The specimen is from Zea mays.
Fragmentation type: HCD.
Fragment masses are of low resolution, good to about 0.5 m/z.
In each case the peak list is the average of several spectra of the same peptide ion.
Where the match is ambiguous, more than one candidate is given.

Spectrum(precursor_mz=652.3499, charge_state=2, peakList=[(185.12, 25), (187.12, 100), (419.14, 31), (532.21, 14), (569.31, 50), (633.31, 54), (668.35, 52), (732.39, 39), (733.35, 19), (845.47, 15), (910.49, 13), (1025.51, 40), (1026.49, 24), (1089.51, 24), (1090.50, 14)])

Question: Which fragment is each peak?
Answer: a2 187.12 | y3 419.14 | y4 532.21 | y5 633.31 | y6 732.39 | y6 isotope 733.35 | y7 845.47 | y9 1089.51 | y9 isotope 1090.50

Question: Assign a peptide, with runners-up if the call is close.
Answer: TLDELVTLPM(ox)R
Assignment confidence: 0.99
Also possible: none

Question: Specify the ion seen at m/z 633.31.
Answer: m/z 633.31, ion y5, the last 5 residues (TLPMR), charge 1+.

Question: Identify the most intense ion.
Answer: Ion: a2. m/z: 187.12. Corresponds to the first 2 residues (TL), charge 1+, minus CO.

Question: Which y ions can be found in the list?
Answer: y3, y4, y5, y6, y7 and y9.